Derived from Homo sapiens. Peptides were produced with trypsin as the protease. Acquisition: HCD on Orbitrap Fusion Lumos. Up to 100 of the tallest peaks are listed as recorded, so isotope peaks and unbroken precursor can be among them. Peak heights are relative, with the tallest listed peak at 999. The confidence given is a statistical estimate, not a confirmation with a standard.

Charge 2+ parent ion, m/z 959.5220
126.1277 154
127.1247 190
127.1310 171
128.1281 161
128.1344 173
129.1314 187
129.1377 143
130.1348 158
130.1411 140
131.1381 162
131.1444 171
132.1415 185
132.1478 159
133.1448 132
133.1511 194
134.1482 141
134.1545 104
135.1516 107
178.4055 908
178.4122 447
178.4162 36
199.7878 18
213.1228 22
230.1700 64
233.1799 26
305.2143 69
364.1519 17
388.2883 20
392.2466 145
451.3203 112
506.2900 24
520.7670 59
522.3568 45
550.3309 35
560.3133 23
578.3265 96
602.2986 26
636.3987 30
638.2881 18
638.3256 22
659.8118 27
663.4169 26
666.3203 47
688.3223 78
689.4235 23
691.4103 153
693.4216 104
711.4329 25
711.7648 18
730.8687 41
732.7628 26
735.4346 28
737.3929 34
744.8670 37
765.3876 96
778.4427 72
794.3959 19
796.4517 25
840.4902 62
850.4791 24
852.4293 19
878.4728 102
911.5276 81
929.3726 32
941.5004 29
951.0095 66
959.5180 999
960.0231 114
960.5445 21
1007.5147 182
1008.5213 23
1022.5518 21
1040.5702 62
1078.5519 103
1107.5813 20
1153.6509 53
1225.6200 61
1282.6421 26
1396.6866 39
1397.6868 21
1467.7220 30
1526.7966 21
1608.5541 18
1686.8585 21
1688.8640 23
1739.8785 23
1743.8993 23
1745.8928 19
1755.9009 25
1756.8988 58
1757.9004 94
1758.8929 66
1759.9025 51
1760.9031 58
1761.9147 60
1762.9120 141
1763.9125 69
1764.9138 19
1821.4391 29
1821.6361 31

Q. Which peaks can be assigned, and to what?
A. tag reporter = 126.1277, tag reporter = 127.1247, tag reporter = 127.1310, tag reporter = 128.1281, tag reporter = 128.1344, tag reporter = 129.1314, tag reporter = 129.1377, tag reporter = 130.1348, tag reporter = 130.1411, tag reporter = 131.1381, tag reporter = 131.1444, tag reporter = 132.1415, tag reporter = 132.1478, tag reporter = 133.1448, tag reporter = 133.1511, tag reporter = 134.1482, tag reporter = 134.1545, tag reporter = 135.1516, tag ion = 305.2143, b1 = 392.2466, y1 = 451.3203, b2 = 506.2900, y2 = 522.3568, y3 = 636.3987, a3 = 638.3256, b3 = 666.3203, y4 = 693.4216, a4 = 737.3929, b4 = 765.3876, y5 = 840.4902, a5 = 850.4791, b5 = 878.4728, y6 = 911.5276, precursor-NH3^2+ = 951.0095, precursor^2+ = 959.5180, precursor^2+ isotope = 960.0231, b6 = 1007.5147, b6 isotope = 1008.5213, y7-H2O = 1022.5518, y7 = 1040.5702, b7 = 1078.5519, y8 = 1153.6509, b8 = 1225.6200, b9 = 1282.6421, b10 = 1396.6866, b10 isotope = 1397.6868, b11 = 1467.7220, y11 = 1526.7966

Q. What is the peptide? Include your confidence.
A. [TMTpro]-SNC[Carbamidomethyl]VLEAFGNAK[TMTpro]
Confidence in the match: near certain

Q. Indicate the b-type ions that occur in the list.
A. b1, b2, b3, b4, b5, b6, b7, b8, b9, b10 and b11.

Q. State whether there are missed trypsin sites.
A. Zero.